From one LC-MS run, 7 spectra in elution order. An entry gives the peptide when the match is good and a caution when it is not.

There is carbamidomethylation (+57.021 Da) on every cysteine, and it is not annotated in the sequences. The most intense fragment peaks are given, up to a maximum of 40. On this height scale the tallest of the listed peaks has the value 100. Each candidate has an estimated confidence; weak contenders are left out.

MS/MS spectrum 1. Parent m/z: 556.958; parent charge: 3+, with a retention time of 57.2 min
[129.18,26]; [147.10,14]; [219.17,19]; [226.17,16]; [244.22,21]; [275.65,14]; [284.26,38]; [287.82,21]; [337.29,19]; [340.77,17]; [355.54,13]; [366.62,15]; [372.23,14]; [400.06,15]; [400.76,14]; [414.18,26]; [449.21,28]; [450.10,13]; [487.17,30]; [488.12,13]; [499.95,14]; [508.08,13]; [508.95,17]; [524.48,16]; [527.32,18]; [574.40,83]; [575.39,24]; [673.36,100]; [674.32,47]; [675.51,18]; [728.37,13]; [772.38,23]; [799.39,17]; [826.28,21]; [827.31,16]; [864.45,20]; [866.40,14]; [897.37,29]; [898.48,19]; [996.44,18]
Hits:
- RSTS(+79.97)ISNAVVSSKPR	very low, 35%
- RS(+79.97)TSISNAVVSSKPR	very low, 35%
- RST(+79.97)SISNAVVSSKPR	very low, 15%
- RSTSIS(+79.97)NAVVSSKPR	very low, 10%
The peaks do not settle the modification site.
Taxon: Saccharomyces cerevisiae | Measured neutral mass: 1667.852 Da
Labelled peaks (best match): 129.18 (a1); 226.17 (b2-H2O); 244.22 (b2); 287.82 (y5++); 337.29 (y6++); 400.06 (y3 or b8-H3PO4++); 449.21 (b8++); 487.17 (y4); 488.12 (y4 iso1); 524.48 (precursor-H3PO4+++); 527.32 (b5-H3PO4); 574.40 (y5); 575.39 (y5 iso1); 673.36 (y6); 674.32 (y6 iso1); 728.37 (b7-H3PO4); 772.38 (y7); 799.39 (b8-H3PO4); 826.28 (b7); 897.37 (b8); 996.44 (b9)

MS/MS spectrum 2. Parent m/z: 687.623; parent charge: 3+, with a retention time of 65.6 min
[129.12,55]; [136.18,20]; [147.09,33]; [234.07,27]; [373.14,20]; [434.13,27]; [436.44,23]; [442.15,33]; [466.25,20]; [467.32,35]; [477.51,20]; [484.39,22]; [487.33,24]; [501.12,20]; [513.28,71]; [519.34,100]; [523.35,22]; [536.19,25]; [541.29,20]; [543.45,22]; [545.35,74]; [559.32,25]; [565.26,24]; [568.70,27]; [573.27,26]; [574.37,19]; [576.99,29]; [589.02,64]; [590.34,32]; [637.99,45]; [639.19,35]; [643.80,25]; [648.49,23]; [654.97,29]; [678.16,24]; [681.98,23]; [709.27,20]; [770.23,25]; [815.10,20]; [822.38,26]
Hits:
- IAKEPS(+79.97)VDNESEDMSDSK	low, 45%
- IAKEPSVDNES(+79.97)EDMSDSK	very low, 35%
- IAKEPSVDNESEDMS(+79.97)DSK	very low, 10%
The peaks do not settle the modification site.
Taxon: Saccharomyces cerevisiae | Measured neutral mass: 2059.847 Da
Labelled peaks (best match): 129.12 (y1-H2O); 147.09 (y1); 234.07 (y2); 442.15 (b4); 573.27 (b10-H2O++); 576.99 (b11-H3PO4++); 654.97 (precursor-H3PO4+++); 678.16 (y12++); 822.38 (b8-H3PO4)

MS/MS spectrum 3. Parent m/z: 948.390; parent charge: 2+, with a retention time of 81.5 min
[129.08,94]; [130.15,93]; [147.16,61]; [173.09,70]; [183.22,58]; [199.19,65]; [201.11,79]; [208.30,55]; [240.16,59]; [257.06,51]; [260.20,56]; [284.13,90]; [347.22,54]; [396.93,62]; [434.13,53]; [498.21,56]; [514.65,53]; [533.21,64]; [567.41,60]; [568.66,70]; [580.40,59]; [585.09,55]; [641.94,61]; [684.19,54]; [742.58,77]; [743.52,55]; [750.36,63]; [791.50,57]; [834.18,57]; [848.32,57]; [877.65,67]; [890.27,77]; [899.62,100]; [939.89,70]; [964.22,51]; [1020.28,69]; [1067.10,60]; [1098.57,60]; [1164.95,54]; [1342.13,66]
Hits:
- TPDS(+79.97)DHDDVGDEVSSIK	medium, 70%
- T(+79.97)PDSDHDDVGDEVSSIK	very low, 25%
The peaks do not settle the modification site.
Taxon: Saccharomyces cerevisiae | Measured neutral mass: 1894.765 Da
Labelled peaks (best match): 129.08 (y1-H2O); 147.16 (y1); 199.19 (b2); 260.20 (y2); 347.22 (y3); 434.13 (y4); 498.21 (b5-H3PO4); 533.21 (y5); 568.66 (b11-H3PO4++); 750.36 (b7-H3PO4); 834.18 (y8); 848.32 (b7); 899.62 (precursor-H3PO4++)

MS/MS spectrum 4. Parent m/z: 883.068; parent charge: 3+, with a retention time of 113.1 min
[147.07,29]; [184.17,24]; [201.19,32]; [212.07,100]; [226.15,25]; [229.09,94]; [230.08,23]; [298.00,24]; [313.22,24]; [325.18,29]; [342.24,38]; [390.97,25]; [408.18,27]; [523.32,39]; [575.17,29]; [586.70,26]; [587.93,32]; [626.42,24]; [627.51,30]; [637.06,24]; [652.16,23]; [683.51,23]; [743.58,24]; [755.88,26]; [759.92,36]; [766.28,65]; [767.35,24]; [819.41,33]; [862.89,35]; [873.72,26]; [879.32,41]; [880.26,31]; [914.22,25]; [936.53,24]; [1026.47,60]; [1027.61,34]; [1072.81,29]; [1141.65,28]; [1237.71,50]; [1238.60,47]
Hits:
- NNINNSTKDELS(+79.97)PNFLNEDNFK	low, 60%
- NNINNS(+79.97)TKDELSPNFLNEDNFK	very low, 20%
- NNINNST(+79.97)KDELSPNFLNEDNFK	very low, 10%
The peaks do not settle the modification site.
Taxon: Saccharomyces cerevisiae | Measured neutral mass: 2646.182 Da
Labelled peaks (best match): 147.07 (y1); 201.19 (a2); 212.07 (b2-NH3); 229.09 (b2); 325.18 (b3-NH3); 342.24 (b3); 408.18 (y3); 523.32 (y4); 652.16 (y5); 766.28 (y6); 767.35 (y6 iso1); 879.32 (y7); 936.53 (y15-H2O++); 1026.47 (y8); 1027.61 (y8 iso1); 1237.71 (y10); 1238.60 (y10 iso1)

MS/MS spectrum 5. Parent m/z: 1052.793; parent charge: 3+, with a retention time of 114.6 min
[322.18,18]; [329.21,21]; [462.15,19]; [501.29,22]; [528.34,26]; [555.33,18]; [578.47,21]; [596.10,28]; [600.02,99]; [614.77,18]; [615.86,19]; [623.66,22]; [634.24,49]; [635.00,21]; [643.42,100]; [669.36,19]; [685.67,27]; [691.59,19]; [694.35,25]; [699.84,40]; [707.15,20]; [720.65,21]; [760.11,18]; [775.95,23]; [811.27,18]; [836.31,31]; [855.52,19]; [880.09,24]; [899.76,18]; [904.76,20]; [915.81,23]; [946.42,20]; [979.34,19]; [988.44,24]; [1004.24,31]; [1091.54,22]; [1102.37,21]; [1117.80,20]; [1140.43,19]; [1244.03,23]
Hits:
- TRNEENTTHDSLFSSTADLNLSS(+79.97)ES(+79.97)LK	very low, 20%
- TRNEENTTHDSLFSSTADLNLS(+79.97)SES(+79.97)LK	very low, 10%
- TRNEENTTHDSLFSSTADLNLS(+79.97)S(+79.97)ESLK	very low, 10%
- TRNEENTTHDSLFSS(+79.97)T(+79.97)ADLNLSSESLK	very low, 5%
The peaks do not settle the modification site.
Measured neutral mass: 3155.357 Da
Labelled peaks (best match): 329.21 (y3-H3PO4); 462.15 (y7++); 501.29 (b4); 600.02 (b10++); 643.42 (b11++); 699.84 (b12++); 880.09 (y15++); 946.42 (b8 or b17++); 988.44 (y18-H3PO4++); 1004.24 (b18++ or b26+++); 1117.80 (b20++)

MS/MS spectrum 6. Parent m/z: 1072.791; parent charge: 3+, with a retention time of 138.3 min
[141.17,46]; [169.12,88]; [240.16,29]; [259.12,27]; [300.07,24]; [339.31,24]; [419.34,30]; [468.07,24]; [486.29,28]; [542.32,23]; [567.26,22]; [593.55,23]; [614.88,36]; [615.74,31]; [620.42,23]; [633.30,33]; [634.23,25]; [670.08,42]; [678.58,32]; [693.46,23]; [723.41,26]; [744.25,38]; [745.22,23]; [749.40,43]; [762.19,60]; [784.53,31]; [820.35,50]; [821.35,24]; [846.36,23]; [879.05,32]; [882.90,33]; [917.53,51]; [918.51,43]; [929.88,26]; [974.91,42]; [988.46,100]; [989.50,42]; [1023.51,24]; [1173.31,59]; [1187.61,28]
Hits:
- APPPKEEPAAPTSTATNM(+15.99)FSALMGES(+79.97)DDEE	medium, 70%
- APPPKEEPAAPTSTATNMFS(+79.97)ALM(+15.99)GESDDEE	very low, 5%
The peaks do not settle the modification site.
Measured neutral mass: 3215.351 Da
Labelled peaks (best match): 141.17 (a2); 169.12 (b2); 259.12 (y2-H2O); 620.42 (b6); 723.41 (b15++); 749.40 (b7); 762.19 (y7-H3PO4); 846.36 (b8); 917.53 (b9); 988.46 (b10); 989.50 (b10 iso1)

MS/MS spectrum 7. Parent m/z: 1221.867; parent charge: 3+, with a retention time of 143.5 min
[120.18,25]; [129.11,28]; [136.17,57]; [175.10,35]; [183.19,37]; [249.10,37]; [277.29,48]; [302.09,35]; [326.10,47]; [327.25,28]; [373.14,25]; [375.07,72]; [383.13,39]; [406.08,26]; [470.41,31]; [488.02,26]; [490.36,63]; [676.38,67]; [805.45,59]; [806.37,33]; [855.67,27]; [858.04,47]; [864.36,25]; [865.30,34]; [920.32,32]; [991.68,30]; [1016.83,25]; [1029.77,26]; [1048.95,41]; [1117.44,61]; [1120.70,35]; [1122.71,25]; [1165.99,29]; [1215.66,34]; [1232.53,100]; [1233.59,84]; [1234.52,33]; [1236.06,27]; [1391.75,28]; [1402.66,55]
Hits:
- YLEENDKDLLDFAGTNPLDGIDS(+79.97)QDEGEDAER	high, 99%
Monoisotopic mass: 3662.5421 Da | Cleavages seen: 8 of 31 | Taxon: Saccharomyces cerevisiae | Measured neutral mass: 3662.579 Da
Labelled peaks: 120.18 (imm(F)); 136.17 (imm(Y)); 175.10 (y1); 249.10 (a2); 277.29 (b2); 375.07 (y3); 406.08 (b3); 490.36 (y4); 676.38 (y6); 805.45 (y7); 806.37 (y7 iso1); 864.36 (y16-H3PO4++ or a7); 920.32 (y8 or b16++); 1117.44 (y10-H3PO4); 1120.70 (b9); 1215.66 (y10 or b10-H2O); 1232.53 (y11-H3PO4); 1402.66 (y13-H3PO4)

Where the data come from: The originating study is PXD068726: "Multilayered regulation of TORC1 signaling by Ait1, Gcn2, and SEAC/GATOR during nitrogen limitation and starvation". Sampled organism(s): Saccharomyces cerevisiae. The study examines how the TORC1 regulators Ait1, Gcn2 and SEAC/GATOR tune TORC1 signalling in budding yeast as cells shift from glutamine to proline medium and then to complete nitrogen starvation. Phosphoproteomics, with total protein measured from the enrichment flow-through, is compared across mutant strains and nitrogen conditions. Enzymatic digestion was performed using trypsin. The experiment used Orbitrap Fusion Lumos as its mass spectrometer. MS2 resolution: low (0.5 m/z tolerance).